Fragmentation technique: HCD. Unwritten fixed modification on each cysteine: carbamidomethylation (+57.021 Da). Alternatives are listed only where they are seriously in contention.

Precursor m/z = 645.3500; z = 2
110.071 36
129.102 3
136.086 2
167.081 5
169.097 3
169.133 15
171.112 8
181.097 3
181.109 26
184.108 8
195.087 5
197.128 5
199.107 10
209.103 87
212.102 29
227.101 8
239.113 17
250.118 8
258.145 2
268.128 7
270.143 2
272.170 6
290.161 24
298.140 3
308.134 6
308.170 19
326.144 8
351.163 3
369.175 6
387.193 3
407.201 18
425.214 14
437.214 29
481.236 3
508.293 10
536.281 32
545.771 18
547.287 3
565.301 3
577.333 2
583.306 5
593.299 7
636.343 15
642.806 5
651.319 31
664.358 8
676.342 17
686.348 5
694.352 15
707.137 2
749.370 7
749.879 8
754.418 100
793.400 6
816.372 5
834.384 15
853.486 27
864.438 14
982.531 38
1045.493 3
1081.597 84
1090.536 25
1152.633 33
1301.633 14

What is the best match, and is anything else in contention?
HAVEVPAVQSPR [99%]

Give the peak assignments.
272.170 [y2+], 754.418 [y7+], 853.486 [y8+], 982.531 [y9+], 1081.597 [y10+], 1152.633 [y11+], 209.103 [b2+], 308.170 [b3+], 437.214 [b4+], 536.281 [b5+], 290.161 [b3-H2O+], 181.109 [a2+], 636.343 [p-H2O++], 169.097 [internal PA], 169.133 [internal VP-CO], 171.112 [internal AV], 197.128 [internal VP], 110.071 [immonium H]

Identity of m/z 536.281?
At m/z 536.281 the ion is b5+, which denotes the first 5 residues (HAVEV), charge 1+.

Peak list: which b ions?
b2, b3, b4 and b5.

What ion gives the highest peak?
Ion: y7+. m/z: 754.418. Corresponds to the last 7 residues (PAVQSPR), charge 1+.